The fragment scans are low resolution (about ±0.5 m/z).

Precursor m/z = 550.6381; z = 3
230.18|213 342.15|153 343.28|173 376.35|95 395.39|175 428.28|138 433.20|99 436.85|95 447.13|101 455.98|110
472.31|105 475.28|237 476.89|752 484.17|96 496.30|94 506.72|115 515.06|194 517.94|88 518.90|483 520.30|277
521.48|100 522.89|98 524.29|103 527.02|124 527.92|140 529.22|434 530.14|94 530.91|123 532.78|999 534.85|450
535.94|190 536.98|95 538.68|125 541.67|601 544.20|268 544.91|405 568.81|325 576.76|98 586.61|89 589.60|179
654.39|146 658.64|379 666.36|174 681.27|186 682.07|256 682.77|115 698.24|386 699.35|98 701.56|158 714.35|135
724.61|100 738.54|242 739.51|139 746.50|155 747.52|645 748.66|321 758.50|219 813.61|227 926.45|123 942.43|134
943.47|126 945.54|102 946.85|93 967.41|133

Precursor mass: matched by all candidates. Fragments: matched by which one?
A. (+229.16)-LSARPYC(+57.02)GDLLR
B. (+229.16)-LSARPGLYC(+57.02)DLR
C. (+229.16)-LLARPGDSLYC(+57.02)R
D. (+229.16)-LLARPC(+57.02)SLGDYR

Candidate C: (+229.16)-LLARPGDSLYC(+57.02)R.

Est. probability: 0.99
Assignments:
y5	698.24
y8	967.41
y8(2+)	484.17
y11(2+)	654.39
b1	343.28
b7(2+)	476.89
b8(2+)	520.30
b9(2+)	576.76
b10(2+)	658.64
b11(2+)	738.54
y5-NH3	681.27
a2	428.28
p-H2O(3+)	544.91
y5 isotope	699.35